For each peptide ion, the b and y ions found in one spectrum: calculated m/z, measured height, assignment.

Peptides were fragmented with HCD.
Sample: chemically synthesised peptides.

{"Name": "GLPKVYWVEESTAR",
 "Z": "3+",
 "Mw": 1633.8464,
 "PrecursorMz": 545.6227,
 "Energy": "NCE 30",
 "ms2": {"171.113": [10, "b2"], "175.119": [8, "y1"], "217.622": [1, "y4^2"], "246.156": [8, "y2"], "268.166": [1, "b3"], "347.204": [10, "y3"], "396.198": [1, "y7^2"], "396.261": [1, "b4"], "422.739": [1, "b7^2"], "434.236": [40, "y4"], "495.329": [4, "b5"], "536.795": [1, "b9^2"], "563.278": [50, "y5"], "658.392": [12, "b6"], "684.351": [2, "y11^2"], "692.321": [100, "y6"], "732.878": [21, "y12^2"], "791.389": [19, "y7"], "844.472": [33, "b7"], "943.540": [8, "b8"], "977.469": [6, "y8"], "1072.583": [1, "b9"], "1140.532": [8, "y9"], "1239.600": [6, "y10"]}}

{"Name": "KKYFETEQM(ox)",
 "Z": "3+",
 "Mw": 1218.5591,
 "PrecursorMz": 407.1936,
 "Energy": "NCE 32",
 "ms2": {"129.102": [67, "b2^2"], "166.053": [100, "y1"], "257.197": [13, "b2"], "294.112": [3, "y2"], "348.689": [2, "b5^2"], "399.213": [15, "b6^2"], "420.261": [12, "b3"], "463.735": [18, "b7^2"], "567.329": [8, "b4"], "696.372": [15, "b5"], "797.419": [10, "b6"], "926.462": [6, "b7"]}}

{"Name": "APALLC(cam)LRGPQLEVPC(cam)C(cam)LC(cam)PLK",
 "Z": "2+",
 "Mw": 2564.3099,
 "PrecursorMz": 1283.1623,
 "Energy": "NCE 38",
 "ms2": {"147.113": [47, "y1"], "169.097": [33, "b2"], "240.134": [37, "b3"], "260.197": [35, "y2"], "353.218": [29, "b4"], "357.250": [100, "y3"], "466.302": [14, "b5"], "517.280": [52, "y4"], "626.333": [9, "b6"], "630.364": [9, "y5"], "739.417": [8, "b7"], "790.395": [15, "y6"], "895.518": [24, "b8"], "1047.478": [43, "y8"], "1290.735": [11, "b12"], "1419.778": [96, "b13"], "1518.846": [40, "b14"]}}

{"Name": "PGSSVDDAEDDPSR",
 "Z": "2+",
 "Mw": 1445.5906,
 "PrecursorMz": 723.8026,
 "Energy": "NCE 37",
 "ms2": {"155.081": [30, "b2"], "175.119": [40, "y1"], "242.114": [20, "b3"], "329.146": [12, "b4"], "359.204": [100, "y3"], "543.241": [7, "b6"], "789.337": [25, "y7"], "904.364": [14, "y8"], "1019.391": [30, "y9"], "1118.460": [8, "y10"], "1205.492": [10, "y11"], "1292.524": [7, "y12"], "1349.545": [18, "y13"]}}

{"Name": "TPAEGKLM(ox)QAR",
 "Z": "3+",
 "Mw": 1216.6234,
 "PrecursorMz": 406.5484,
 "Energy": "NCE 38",
 "ms2": {"175.119": [100, "y1"], "246.156": [18, "y2"], "374.215": [27, "y3"], "381.718": [22, "y6^2"], "410.229": [51, "y7^2"], "510.269": [22, "y9^2"], "521.250": [46, "y4"], "634.334": [44, "y5"], "819.451": [14, "y7"]}}

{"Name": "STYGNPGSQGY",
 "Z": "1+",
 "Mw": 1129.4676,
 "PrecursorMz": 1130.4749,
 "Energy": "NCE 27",
 "ms2": {"182.081": [1, "y1"], "367.161": [2, "y3"], "409.172": [2, "b4"], "454.193": [1, "y4"], "511.215": [1, "y5"], "523.215": [4, "b5"], "608.267": [100, "y6"], "620.267": [2, "b6"], "677.289": [3, "b7"], "722.310": [3, "y7"], "764.321": [5, "b8"], "779.332": [2, "y8"], "892.380": [6, "b9"], "942.395": [2, "y9"], "949.401": [3, "b10"]}}

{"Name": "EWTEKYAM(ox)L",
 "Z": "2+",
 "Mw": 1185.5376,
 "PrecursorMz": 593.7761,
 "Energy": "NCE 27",
 "ms2": {"132.102": [24, "y1"], "279.137": [35, "y2"], "316.129": [17, "b2"], "350.174": [8, "y3"], "417.177": [2, "b3"], "436.215": [10, "y7^2"], "454.711": [2, "b7^2"], "513.238": [10, "y4"], "529.255": [3, "y8^2"], "641.333": [33, "y5"], "770.375": [32, "y6"], "837.378": [3, "b6"], "871.423": [100, "y7"], "908.415": [7, "b7"], "1055.450": [5, "b8"]}}

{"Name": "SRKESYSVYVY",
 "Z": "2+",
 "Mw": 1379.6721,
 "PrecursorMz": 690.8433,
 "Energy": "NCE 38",
 "ms2": {"182.081": [88, "y1"], "244.140": [16, "b2"], "281.150": [51, "y2"], "294.659": [3, "b5^2"], "372.235": [13, "b3"], "376.190": [15, "b6^2"], "419.706": [18, "b7^2"], "469.241": [33, "b8^2"], "501.278": [19, "b4"], "543.281": [2, "y4"], "550.772": [8, "b9^2"], "588.310": [23, "b5"], "647.327": [2, "y10^2"], "751.373": [40, "b6"], "793.377": [5, "y6"], "838.405": [65, "b7"], "937.474": [100, "b8"], "1100.537": [65, "b9"], "1199.605": [4, "b10"]}}

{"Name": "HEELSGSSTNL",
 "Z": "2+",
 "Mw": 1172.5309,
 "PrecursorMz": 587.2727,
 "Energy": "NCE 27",
 "ms2": {"132.102": [28, "y1"], "246.145": [78, "y2"], "267.109": [23, "b2"], "347.193": [20, "y3"], "370.664": [25, "b7^2"], "414.180": [5, "b8^2"], "434.225": [4, "y4"], "509.235": [48, "b4"], "596.267": [45, "b5"], "653.289": [47, "b6"], "665.310": [6, "y7"], "740.321": [100, "b7"], "827.353": [65, "b8"], "928.401": [75, "b9"], "1042.444": [56, "b10"]}}

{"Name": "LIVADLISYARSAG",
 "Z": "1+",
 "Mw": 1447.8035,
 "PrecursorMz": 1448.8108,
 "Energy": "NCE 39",
 "ms2": {"227.175": [100, "b2"], "326.244": [26, "b3"], "397.281": [15, "b4"], "461.247": [9, "y5"], "512.308": [71, "b5"], "624.310": [11, "y6"], "625.392": [22, "b6"], "937.510": [97, "y9"]}}

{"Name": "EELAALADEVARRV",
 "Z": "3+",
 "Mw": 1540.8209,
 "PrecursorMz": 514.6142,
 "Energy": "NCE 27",
 "ms2": {"118.086": [1, "y1"], "259.092": [12, "b2"], "274.187": [1, "y2"], "300.701": [1, "y5^2"], "365.222": [6, "y6^2"], "372.177": [2, "b3"], "422.735": [4, "y7^2"], "443.214": [1, "b4"], "458.254": [27, "y8^2"], "514.251": [1, "b5"], "514.796": [59, "y9^2"], "550.315": [100, "y10^2"], "585.833": [90, "y11^2"], "642.375": [43, "y12^2"], "706.896": [3, "y13^2"], "729.437": [1, "y6"]}}